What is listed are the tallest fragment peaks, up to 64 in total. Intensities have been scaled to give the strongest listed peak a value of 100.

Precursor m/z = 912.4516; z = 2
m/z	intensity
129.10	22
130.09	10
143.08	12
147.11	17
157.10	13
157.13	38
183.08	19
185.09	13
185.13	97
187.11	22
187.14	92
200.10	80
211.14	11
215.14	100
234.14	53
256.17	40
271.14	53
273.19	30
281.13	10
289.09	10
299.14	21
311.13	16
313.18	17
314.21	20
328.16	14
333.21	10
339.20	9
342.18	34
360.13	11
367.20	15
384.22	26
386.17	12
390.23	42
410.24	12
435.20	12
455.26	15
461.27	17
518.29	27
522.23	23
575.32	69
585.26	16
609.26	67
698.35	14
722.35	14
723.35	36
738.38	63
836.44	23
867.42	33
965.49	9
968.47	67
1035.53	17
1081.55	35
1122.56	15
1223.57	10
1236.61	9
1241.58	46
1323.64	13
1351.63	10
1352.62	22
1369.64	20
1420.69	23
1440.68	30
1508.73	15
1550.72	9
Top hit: LAAQAQC(+57.02)LTEYGGAGVSK - 0.99
Explained intensity: 72%
Bonds covered: 16 of 17
Precursor neutral mass: 1822.889 Da
Order not fixed by the main ion series: L1-A2
Assigned peaks: 129.10 -> y1-H2O+ | 130.09 -> y1-NH3+ | 143.08 -> int AA | 147.11 -> y1+ | 157.10 -> int GV | 157.13 -> a2+ | 185.13 -> b2+ | 187.11 -> int VS | 187.14 -> int LT-CO | 200.10 -> int AQ | 215.14 -> int LT | 234.14 -> y2+ | 256.17 -> b3+ | 271.14 -> int AAQ | 289.09 -> int QC(+57.02) | 328.16 -> int QAQ | 333.21 -> y3+ | 342.18 -> int AAQA | 360.13 -> int AQC(+57.02) | 367.20 -> b4-NH3+ | 384.22 -> b4+ | 390.23 -> y4+ | 455.26 -> b5+ | 461.27 -> y5+ | 518.29 -> y6+ | 575.32 -> y7+ | 738.38 -> y8+ | 867.42 -> y9+ | 968.47 -> y10+ | 1081.55 -> y11+ | 1223.57 -> y12-H2O+ | 1241.58 -> y12+ | 1351.63 -> y13-H2O+ | 1352.62 -> y13-NH3+ | 1369.64 -> y13+ | 1440.68 -> y14+ | 1550.72 -> y15-H2O+

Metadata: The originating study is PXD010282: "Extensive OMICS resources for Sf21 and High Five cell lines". Organisms in this study: Spodoptera frugiperda and Trichoplusia ni. Recorded for this sample: strain: Sf21; material: cells; extract: tryptic peptides, high pH reversed-phase prefractionated; method: MaxQuant Andromeda peak list, HCD FTMS. Digest: trypsin. The software merged each recognised isotope cluster into one peak at charge 1.